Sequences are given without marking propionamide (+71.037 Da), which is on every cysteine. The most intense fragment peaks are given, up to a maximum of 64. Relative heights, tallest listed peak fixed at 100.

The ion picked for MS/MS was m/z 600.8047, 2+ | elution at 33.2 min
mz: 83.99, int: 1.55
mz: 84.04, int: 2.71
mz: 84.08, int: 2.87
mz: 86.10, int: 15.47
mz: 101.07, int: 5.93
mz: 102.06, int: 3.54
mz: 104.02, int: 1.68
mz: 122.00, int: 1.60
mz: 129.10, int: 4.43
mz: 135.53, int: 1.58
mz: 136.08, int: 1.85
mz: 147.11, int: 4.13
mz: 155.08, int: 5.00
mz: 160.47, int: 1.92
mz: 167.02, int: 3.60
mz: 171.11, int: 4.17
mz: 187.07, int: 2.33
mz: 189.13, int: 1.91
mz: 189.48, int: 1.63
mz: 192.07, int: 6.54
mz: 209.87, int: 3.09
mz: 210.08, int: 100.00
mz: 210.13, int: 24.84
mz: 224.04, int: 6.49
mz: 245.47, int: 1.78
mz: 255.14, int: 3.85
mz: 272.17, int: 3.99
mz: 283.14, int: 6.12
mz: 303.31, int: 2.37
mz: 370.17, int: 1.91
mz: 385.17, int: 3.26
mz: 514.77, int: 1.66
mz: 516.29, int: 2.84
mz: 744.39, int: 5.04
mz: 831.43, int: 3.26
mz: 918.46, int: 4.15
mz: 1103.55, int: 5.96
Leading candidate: PGQSSVEMLPR (confidence 99%)
Modifications: none
Error: -1.7 ppm
Matched intensity: 28%
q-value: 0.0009
Taxon: Mus musculus
Observed mass: 1199.595 Da
Fragment annotation: 84.04 (imm. E-H2O), 86.10 (imm. L/I), 101.07 (imm. Q), 102.06 (imm. E), 155.08 (b2), 255.14 (a3), 272.17 (y2), 283.14 (b3), 370.17 (b4), 514.77 (y9-H2O++), 516.29 (y4), 744.39 (y6), 831.43 (y7), 918.46 (y8), 1103.55 (y10)

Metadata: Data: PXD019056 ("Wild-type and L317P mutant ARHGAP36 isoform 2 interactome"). Organism: Mus musculus. Sample details: strain: NIH-3T3; material: fibroblast cells; treatment: retroviral transduction of ARHGAP36-LAP; time: 24 hours after transduction; medium: DMEM with 10% calf serum; extract: LAP tandem affinity purification (anti-GFP and S-protein beads), on-bead digest. Digestion enzyme: trypsin.